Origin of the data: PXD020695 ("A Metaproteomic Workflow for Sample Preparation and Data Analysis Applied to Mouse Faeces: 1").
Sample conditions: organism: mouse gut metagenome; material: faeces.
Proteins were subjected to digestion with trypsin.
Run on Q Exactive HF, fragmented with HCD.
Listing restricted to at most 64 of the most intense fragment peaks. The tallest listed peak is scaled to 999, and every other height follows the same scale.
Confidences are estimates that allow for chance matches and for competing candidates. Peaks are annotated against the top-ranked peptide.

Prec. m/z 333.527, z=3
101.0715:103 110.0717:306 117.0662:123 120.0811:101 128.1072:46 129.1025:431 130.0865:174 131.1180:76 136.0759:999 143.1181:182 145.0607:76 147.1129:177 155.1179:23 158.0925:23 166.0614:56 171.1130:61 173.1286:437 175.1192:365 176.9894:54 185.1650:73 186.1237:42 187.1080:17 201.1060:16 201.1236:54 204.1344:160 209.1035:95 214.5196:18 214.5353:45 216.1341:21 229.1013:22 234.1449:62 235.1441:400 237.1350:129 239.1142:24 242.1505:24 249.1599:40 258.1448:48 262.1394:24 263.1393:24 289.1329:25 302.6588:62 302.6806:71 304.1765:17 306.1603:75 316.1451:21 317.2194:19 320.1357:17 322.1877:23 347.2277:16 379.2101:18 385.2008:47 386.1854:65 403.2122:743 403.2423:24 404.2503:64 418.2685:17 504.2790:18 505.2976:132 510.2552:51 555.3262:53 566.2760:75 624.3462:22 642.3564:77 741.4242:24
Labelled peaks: 147.1129 is y1 +K | 204.1344 is y2 +G | 317.2194 is y3 +I | 404.2503 is y4 +S | 505.2976 is y5 +T | 642.3564 is y6 +H | 741.4242 is y7 +V | 145.0607 is b2 +SG | 258.1448 is b3 +I | 129.1025 is y1-H2O | 130.0865 is y1-NH3 | 186.1237 is y2-H2O | 187.1080 is y2-NH3 | 624.3462 is y6-H2O | 117.0662 is a2 | 110.0717 is H immonium
Proposed peptide: SGIVHTSIGK
Conf.: 0.99
Lower-ranked matches: nothing close
Mods: none; Elemental formula: C43H75N13O14; Calculated monoisotopic mass: 997.5556 Da; Explained intensity: 27%; Backbone bonds with an ion: 8 of 9; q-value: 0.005; Neutral mass: 997.559 Da; Stretches of unproven order: S1-G2